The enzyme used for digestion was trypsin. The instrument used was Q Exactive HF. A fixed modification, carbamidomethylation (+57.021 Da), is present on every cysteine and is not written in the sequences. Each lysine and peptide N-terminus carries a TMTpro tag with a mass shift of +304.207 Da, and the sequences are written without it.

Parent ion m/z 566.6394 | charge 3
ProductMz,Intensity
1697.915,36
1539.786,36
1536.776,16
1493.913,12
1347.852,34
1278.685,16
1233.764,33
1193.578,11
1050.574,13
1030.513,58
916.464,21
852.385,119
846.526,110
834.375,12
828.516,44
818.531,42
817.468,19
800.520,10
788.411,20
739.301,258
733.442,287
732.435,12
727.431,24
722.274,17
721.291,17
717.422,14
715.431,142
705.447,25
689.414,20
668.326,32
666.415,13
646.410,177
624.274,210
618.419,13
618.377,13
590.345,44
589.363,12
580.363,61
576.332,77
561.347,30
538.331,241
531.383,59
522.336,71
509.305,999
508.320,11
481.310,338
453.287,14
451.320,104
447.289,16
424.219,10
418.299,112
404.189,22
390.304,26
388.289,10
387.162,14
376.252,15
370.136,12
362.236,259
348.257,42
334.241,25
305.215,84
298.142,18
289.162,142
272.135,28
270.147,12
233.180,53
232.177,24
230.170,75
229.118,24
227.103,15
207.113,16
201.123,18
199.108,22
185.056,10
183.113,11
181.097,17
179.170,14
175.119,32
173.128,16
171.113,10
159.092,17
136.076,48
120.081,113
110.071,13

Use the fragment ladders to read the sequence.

Precursor m/z 566.6394, charge 3+, neutral mass 1696.896 Da.

In the y series, reading runs from the C-terminus and begins at water plus a proton (19.018):
y1 175.119: +156.101 = R
y2 289.162: +114.043 = N
y3 404.189: +115.027 = D
y5 624.274: +220.085 = a gap consistent with G + Y
y6 739.301: +115.027 = D
y7 852.385: +113.084 = L/I
The last y ion falls 845.52 short of MH+, which corresponds to a stretch of undetermined residues

b ions in order from the N-terminus, measured from a proton (1.007):
b1 418.299: +417.292 = L/I with the terminal +304.21
b2 531.383: +113.084 = L/I
b3 646.410: +115.027 = D
b4 733.442: +87.032 = S
b5 846.526: +113.084 = L/I

Partial sequence: LLDSLLD<gap 220.085>DNR. Mass does not tell L from I, so L stands for either.

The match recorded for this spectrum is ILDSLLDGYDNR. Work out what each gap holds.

220.085: GY, 220.085 by calculation
Total: 1696.896 Da calculated, 1696.896 Da from the precursor.

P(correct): 99%
Interpreted peaks: y1 at 175.12, y2 at 289.16, y3 at 404.19, y5 at 624.27, y6 at 739.30, y7 at 852.39, b1 at 418.30, b2 at 531.38, b3 at 646.41, b4 at 733.44, b5 at 846.53, y2-NH3 at 272.14, y3-NH3 at 387.16, y6-H2O at 721.29, y6-NH3 at 722.27, y7-H2O at 834.38, b4-H2O at 715.43, b5-H2O at 828.52, a1 at 390.30, a3 at 618.42, a4 at 705.45, a5 at 818.53, imm(Y) at 136.08, cleaved tag at 305.22